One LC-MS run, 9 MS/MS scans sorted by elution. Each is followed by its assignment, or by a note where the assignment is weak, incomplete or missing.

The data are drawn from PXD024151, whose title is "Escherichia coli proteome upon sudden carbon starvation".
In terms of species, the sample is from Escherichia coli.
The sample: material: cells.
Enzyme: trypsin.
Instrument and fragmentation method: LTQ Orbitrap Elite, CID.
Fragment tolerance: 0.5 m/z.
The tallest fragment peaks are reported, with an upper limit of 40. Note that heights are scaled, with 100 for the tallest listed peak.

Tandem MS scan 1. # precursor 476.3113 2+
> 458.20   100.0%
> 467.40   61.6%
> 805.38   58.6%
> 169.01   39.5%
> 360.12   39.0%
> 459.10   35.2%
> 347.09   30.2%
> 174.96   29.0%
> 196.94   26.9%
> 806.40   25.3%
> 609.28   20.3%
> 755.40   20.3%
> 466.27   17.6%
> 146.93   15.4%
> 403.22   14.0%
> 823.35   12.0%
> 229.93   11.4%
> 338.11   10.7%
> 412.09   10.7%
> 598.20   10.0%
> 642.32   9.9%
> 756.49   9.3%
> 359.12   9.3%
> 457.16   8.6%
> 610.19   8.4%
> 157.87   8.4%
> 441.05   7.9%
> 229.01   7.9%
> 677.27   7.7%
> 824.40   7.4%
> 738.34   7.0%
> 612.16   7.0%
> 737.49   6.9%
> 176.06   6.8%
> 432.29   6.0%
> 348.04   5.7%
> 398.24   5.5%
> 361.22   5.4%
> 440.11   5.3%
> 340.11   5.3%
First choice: not identified

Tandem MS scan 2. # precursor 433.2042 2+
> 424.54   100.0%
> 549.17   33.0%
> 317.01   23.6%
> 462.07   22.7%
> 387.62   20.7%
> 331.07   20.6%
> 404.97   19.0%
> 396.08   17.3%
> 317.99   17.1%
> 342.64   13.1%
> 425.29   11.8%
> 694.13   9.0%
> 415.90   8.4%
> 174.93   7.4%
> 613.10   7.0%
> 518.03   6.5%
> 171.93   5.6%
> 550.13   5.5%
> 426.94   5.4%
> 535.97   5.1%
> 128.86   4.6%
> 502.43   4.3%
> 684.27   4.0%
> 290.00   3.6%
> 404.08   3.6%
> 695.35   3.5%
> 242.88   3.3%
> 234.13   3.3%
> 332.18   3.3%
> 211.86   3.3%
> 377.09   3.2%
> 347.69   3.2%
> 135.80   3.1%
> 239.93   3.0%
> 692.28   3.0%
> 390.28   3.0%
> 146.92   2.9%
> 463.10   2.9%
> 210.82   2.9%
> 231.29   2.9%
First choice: no confident match

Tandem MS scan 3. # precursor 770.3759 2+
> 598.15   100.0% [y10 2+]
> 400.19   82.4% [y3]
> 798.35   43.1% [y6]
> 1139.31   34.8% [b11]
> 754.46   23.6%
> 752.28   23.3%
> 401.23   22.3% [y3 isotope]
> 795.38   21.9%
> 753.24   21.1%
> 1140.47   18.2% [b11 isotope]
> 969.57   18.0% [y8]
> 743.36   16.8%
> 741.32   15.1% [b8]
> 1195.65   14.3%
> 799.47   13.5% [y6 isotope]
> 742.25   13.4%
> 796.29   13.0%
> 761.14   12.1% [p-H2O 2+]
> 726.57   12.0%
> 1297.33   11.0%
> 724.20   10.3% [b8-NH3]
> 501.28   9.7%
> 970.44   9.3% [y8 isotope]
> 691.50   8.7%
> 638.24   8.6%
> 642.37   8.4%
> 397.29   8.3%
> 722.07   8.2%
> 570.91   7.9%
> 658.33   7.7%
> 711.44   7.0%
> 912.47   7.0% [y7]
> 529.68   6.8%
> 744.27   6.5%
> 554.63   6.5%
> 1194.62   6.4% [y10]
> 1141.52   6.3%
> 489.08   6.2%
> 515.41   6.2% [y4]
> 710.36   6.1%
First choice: ASADPQGNPWDPKR at M+1 (prob. 0.90)

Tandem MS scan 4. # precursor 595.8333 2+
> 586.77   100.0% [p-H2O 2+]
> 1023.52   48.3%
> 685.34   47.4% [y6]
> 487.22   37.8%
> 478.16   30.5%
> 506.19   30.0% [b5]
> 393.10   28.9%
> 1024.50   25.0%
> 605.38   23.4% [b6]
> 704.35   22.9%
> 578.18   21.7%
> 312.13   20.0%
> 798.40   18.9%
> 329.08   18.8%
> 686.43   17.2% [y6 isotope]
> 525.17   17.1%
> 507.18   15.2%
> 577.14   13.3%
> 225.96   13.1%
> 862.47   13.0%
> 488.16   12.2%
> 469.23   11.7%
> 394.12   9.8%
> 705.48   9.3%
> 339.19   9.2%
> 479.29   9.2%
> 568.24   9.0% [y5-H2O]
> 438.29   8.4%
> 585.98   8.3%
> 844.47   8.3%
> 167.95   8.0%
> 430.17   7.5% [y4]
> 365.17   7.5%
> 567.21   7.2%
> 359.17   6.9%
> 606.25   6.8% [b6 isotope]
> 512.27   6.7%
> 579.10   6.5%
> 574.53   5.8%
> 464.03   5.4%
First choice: TGLAYVRGPEK (prob. 0.30); anything else (prob. 0.70)

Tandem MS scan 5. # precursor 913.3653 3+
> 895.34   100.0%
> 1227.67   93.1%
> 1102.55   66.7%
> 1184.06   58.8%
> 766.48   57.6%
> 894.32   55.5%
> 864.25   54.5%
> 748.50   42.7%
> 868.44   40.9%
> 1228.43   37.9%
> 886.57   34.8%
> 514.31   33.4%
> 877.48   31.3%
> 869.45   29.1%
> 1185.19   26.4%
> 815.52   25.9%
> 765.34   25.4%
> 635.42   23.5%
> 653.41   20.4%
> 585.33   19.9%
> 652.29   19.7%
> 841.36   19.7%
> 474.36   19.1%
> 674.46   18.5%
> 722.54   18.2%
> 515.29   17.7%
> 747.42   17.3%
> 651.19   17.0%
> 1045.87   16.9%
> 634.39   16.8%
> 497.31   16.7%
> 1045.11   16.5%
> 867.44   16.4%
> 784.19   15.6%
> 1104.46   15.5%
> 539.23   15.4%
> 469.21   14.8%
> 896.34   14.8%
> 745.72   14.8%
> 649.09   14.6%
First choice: no confident match

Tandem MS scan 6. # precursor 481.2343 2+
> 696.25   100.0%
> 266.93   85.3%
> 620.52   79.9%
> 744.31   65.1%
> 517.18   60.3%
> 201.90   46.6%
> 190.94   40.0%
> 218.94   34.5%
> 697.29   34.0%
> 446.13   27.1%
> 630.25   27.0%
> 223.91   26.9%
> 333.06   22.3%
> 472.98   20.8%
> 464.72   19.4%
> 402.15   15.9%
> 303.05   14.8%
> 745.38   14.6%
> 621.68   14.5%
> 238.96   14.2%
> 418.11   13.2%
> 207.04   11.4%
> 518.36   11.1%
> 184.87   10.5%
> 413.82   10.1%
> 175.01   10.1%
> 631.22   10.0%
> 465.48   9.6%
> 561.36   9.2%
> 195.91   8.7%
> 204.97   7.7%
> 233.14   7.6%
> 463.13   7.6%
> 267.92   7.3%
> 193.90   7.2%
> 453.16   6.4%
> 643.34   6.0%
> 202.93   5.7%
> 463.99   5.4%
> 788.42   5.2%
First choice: unidentified

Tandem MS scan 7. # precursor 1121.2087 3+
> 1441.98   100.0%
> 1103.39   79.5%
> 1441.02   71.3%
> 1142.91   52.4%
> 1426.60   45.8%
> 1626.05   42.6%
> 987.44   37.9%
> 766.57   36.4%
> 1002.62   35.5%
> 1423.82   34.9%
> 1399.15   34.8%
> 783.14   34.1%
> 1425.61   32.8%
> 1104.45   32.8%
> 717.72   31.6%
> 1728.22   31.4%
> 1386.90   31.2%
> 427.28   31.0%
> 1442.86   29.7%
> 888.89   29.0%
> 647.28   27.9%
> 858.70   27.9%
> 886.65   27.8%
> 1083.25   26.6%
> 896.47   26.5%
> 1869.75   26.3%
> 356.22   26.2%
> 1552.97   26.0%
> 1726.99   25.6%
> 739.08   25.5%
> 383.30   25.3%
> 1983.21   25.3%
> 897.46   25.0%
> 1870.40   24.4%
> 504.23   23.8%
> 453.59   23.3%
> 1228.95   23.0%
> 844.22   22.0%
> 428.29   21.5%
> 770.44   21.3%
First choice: unidentified

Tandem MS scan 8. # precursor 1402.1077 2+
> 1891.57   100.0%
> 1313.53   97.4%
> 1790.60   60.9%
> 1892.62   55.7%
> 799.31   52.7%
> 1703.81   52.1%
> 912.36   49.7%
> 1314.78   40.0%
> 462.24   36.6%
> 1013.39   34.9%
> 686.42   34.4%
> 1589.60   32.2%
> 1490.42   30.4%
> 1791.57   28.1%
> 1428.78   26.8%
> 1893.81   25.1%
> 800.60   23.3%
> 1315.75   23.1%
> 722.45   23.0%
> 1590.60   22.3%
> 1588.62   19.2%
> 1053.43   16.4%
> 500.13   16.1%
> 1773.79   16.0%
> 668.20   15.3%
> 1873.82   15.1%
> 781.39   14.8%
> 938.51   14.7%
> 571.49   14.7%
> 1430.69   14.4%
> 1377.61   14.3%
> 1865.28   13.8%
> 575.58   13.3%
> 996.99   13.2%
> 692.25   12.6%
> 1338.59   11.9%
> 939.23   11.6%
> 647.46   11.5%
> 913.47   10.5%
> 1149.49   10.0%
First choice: unassigned

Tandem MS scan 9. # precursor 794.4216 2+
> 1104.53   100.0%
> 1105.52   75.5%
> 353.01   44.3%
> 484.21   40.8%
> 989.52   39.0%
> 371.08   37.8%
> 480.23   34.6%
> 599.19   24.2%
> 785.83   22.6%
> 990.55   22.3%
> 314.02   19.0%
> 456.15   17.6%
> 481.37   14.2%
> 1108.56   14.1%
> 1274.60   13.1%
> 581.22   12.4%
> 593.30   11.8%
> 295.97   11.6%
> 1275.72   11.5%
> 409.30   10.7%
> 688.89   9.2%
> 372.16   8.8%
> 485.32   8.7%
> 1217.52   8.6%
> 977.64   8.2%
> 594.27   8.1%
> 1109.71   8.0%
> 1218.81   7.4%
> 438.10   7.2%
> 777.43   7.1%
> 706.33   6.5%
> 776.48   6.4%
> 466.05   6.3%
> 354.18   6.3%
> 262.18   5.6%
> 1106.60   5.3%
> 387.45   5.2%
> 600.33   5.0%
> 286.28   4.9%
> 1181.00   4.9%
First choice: no peptide assigned